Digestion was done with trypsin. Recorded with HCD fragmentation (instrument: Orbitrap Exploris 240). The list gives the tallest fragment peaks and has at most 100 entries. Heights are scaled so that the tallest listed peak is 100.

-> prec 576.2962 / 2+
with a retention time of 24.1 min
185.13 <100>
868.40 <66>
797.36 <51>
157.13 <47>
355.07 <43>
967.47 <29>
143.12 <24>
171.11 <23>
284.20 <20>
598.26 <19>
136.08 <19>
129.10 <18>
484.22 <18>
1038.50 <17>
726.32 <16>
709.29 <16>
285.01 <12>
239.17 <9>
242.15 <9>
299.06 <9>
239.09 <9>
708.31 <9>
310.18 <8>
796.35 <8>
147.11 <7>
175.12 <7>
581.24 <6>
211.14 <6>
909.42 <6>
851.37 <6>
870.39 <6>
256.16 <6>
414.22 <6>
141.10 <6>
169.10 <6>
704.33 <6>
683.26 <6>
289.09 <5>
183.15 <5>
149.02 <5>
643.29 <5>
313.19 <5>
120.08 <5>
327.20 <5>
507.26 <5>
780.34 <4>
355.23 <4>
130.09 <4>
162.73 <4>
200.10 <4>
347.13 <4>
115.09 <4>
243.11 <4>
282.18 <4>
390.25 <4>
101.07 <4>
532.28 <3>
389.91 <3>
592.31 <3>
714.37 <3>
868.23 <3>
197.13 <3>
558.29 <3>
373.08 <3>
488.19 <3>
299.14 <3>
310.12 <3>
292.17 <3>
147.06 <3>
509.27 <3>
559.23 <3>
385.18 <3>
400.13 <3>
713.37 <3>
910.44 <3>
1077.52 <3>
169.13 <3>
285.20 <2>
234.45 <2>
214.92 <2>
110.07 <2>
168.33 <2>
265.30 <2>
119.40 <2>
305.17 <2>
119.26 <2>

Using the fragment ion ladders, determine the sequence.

Converting the precursor at m/z 576.2962 (2+) to neutral mass gives 1150.578 Da.

The y-ion series, read from the C-terminus, with a start of 19.018 (water plus a proton):
y1 147.11: +128.09 = K
y2 310.18: +163.07 = Y
y? 484.22: +174.04 = a gap of unknown composition
y? 598.26: +114.04 = N
y? 726.32: +128.06 = Q
y? 797.36: +71.04 = A
y? 868.40: +71.04 = A
y? 967.47: +99.07 = V
y? 1038.50: +71.03 = A
Beyond the last y ion, up to the whole peptide (MH+): 113.09 = L/I

In the b series, reading runs from the N-terminus and begins at a proton (1.007):
b2 185.13: +184.12 = possibly A + L/I
b3 284.20: +99.07 = V
b4 355.23: +71.03 = A

Sequence with mass gaps: LAVAAQN[174.04]YK. L is written for L/I.

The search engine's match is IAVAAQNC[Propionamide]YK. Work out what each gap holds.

Gap 174.04 -> C[Propionamide] (174.046)
The peptide's calculated mass is 1150.580 Da.

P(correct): 90%
Explained peaks: 101.07 = immonium Q | 129.10 = y1-H2O | 130.09 = y1-NH3 | 136.08 = immonium Y | 143.12 = int. AV-CO | 147.11 = y1 | 157.13 = a2 | 171.11 = int. AV | 185.13 = b2 | 200.10 = int. AQ | 242.15 = int. AVA | 243.11 = int. QN | 284.20 = b3 | 289.09 = int. NC[Propionamide] | 292.17 = y2-H2O | 310.18 = y2 | 313.19 = int. AVAA | 355.23 = b4 | 385.18 = int. AAQN | 484.22 = y3 | 488.19 = int. AQNC[Propionamide] | 581.24 = y4-NH3 | 598.26 = y4 | 709.29 = y5-NH3 | 726.32 = y5 | 780.34 = y6-NH3 | 797.36 = y6 | 851.37 = y7-NH3 | 868.40 = y7 | 967.47 = y8 | 1038.50 = y9